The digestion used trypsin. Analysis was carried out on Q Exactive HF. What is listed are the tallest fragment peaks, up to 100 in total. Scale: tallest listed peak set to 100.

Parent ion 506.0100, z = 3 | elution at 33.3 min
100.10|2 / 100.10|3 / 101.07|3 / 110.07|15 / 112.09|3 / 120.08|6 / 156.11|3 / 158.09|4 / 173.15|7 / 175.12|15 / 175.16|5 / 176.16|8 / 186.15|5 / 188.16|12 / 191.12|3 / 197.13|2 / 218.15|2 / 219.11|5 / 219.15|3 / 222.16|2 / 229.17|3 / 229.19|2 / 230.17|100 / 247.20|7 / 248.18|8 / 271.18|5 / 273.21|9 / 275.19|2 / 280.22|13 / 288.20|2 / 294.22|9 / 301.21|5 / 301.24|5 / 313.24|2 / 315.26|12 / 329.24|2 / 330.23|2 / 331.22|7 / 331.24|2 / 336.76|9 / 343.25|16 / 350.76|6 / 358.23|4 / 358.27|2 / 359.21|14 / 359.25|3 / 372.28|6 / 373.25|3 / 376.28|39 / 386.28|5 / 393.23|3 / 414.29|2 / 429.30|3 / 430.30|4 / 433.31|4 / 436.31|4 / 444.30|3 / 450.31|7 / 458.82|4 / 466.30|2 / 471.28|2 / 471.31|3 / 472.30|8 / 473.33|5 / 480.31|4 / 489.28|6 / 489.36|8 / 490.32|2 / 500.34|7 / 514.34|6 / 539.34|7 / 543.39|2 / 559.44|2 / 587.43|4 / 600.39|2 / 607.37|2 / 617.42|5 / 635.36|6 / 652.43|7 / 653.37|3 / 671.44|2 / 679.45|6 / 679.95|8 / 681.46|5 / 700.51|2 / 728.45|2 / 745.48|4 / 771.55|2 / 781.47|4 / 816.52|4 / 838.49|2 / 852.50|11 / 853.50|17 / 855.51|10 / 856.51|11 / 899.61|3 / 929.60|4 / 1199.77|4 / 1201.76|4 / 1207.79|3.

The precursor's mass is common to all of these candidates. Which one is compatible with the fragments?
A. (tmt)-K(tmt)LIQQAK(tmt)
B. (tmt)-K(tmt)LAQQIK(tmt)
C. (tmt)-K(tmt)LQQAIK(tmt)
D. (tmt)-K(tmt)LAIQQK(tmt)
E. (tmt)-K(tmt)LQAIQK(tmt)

The peptide is (tmt)-K(tmt)LAQQIK(tmt) (B). The number of matched b and y ions is 7 for A, 15 for B, 9 for C, 10 for D and 10 for E.

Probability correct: 0.90
Peaks accounted for:
ion	m/z
y1	376.28
y2	489.36
y3	617.42
y4	745.48
y5	816.52
y6	929.60
b1	587.43
b1++	294.22
b2	700.51
b2++	350.76
b3	771.55
b3++	386.28
b4	899.61
b4++	450.31
b5++	514.34
y1-H2O	358.27
y3-NH3	600.39
y4-NH3	728.45
a1	559.44
precursor-NH3+++	500.34
imm Q	101.07
tag ion	230.17